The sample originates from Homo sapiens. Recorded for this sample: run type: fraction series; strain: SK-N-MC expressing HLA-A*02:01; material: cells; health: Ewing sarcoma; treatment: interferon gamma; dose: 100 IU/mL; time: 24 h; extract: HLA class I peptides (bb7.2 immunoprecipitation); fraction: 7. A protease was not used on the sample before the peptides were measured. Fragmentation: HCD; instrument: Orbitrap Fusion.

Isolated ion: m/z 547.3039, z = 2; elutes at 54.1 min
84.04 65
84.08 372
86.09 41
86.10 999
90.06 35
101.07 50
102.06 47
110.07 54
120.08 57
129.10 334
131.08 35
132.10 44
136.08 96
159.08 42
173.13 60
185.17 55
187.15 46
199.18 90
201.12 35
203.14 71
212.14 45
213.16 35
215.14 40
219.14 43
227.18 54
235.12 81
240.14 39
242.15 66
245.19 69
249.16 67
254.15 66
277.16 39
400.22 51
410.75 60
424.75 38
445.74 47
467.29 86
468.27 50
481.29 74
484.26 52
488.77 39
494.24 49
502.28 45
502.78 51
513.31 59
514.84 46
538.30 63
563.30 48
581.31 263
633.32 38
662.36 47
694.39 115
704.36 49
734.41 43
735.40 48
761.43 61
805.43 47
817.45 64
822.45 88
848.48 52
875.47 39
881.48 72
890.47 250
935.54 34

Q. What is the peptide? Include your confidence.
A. ASLQIPHGATV (almost certain)

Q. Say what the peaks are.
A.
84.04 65 Q-NH3 immonium
84.08 372 ?
86.09 41 ?
86.10 999 L/I immonium
90.06 35 ?
101.07 50 Q immonium
102.06 47 ?
110.07 54 H immonium
120.08 57 ?
129.10 334 ?
131.08 35 a2
132.10 44 ?
136.08 96 ?
159.08 42 b2
173.13 60 ?
185.17 55 ?
187.15 46 ?
199.18 90 ?
201.12 35 y2-H2O
203.14 71 ?
212.14 45 ?
213.16 35 ?
215.14 40 ?
219.14 43 y2
227.18 54 ?
235.12 81 internal-PH
240.14 39 ?
242.15 66 internal-LQ
245.19 69 ?
249.16 67 ?
254.15 66 b3-H2O
277.16 39 ?
400.22 51 b4
410.75 60 ?
424.75 38 ?
445.74 47 ?
467.29 86 ?
468.27 50 y9²⁺
481.29 74 ?
484.26 52 y5
488.77 39 b10²⁺
494.24 49 ?
502.28 45 ?
502.78 51 y10-H2O²⁺
513.31 59 b5
514.84 46 ?
538.30 63 p-H2O²⁺
563.30 48 y6-H2O
581.31 263 y6
633.32 38 ?
662.36 47 ?
694.39 115 y7
704.36 49 ?
734.41 43 ?
735.40 48 ?
761.43 61 ?
805.43 47 y8-NH3
817.45 64 ?
822.45 88 y8
848.48 52 ?
875.47 39 b9
881.48 72 ?
890.47 250 ?
935.54 34 y9

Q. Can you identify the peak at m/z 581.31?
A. The peak at m/z 581.31 is assigned to y6, which represents the last 6 residues (PHGATV), charge 1+.

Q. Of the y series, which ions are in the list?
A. y2, y5, y6, y7, y8 and y9.

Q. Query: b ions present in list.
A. b2, b4, b5, b9 and b10.

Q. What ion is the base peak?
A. m/z 86.10 is labelled L/I immonium, which refers to the immonium ion of leucine or isoleucine.